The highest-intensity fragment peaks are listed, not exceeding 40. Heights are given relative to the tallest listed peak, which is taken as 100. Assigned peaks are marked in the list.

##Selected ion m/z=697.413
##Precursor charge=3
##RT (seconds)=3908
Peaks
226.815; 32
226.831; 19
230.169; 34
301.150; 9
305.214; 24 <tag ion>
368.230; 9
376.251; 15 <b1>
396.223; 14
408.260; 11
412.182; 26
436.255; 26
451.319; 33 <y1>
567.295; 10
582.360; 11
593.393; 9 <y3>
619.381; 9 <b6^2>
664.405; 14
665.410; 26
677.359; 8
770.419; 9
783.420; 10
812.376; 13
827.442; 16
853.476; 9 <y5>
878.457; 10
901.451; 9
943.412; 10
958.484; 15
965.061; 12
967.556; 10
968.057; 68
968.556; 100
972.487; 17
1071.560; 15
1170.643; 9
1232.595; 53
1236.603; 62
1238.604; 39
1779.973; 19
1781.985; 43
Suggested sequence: (tmtpro)-ALGQMK(tmtpro)EMAAK(tmtpro), probability 0.90
Modified residues: a TMTpro tag on the N-terminus, a TMTpro tag on K6 and a TMTpro tag on K11
Calculated mass: 2089.2209 Da
Bonds covered: 4 of 10
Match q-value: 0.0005
Precursor neutral mass: 2089.217 Da
Order not shown by the fragments: L2-K6, E7-M8
Probable co-eluting peptide: (tmtpro)-MMGGMMK(tmtpro)/2 at m/z 697.37, with b2 567.295, y2 582.360, y4 770.419, b5 812.376, y5 827.442, b6 943.412, y6 958.484

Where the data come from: Proteins were proteolysed with trypsin. Instrument used: Orbitrap Fusion Lumos.